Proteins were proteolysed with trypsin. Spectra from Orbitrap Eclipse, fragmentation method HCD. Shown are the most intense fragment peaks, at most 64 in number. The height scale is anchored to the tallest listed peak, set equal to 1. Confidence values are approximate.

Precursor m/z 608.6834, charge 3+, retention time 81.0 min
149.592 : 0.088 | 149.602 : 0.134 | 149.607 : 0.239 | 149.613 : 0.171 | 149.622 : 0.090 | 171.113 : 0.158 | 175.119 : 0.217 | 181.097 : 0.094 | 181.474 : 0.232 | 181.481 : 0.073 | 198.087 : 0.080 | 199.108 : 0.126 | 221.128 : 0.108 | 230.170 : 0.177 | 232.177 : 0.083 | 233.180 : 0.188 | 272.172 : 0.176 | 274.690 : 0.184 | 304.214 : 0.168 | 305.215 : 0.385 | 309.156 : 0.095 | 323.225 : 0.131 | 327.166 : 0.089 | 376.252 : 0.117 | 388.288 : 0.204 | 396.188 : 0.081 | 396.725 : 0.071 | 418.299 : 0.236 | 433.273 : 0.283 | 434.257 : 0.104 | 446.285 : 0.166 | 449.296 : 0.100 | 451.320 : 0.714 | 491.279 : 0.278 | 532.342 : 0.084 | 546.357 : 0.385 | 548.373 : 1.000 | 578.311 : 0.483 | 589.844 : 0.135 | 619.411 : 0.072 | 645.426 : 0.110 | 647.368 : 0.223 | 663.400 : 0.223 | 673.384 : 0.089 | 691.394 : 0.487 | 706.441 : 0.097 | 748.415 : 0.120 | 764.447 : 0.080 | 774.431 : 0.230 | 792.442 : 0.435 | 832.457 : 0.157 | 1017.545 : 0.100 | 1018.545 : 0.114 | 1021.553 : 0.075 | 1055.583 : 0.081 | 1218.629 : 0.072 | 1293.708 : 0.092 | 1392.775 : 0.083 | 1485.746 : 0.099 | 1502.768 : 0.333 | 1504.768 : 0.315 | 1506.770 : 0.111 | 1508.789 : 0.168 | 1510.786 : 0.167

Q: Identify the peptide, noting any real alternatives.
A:
1. [TMTpro]-ADSITPTQSAPK[TMTpro] (prob. 99%)

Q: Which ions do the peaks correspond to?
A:
ion	m/z
y1 +K[TMTpro]	451.320
y2 +P	548.373
y2²⁺	274.690
y3 +A	619.411
y4 +S	706.441
b1 +[TMTpro]-A	376.252
b2 +D	491.279
b3 +S	578.311
b4 +I	691.394
b5 +T	792.442
b4-H2O	673.384
b5-H2O	774.431
a4	663.400
a5	764.447
int(PTQ-H2O)	309.156
int(PTQ)	327.166
intact tag	305.215

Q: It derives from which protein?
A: Msx2-interacting protein (Spen, Q62504, Mus musculus), residues 2833 to 2844.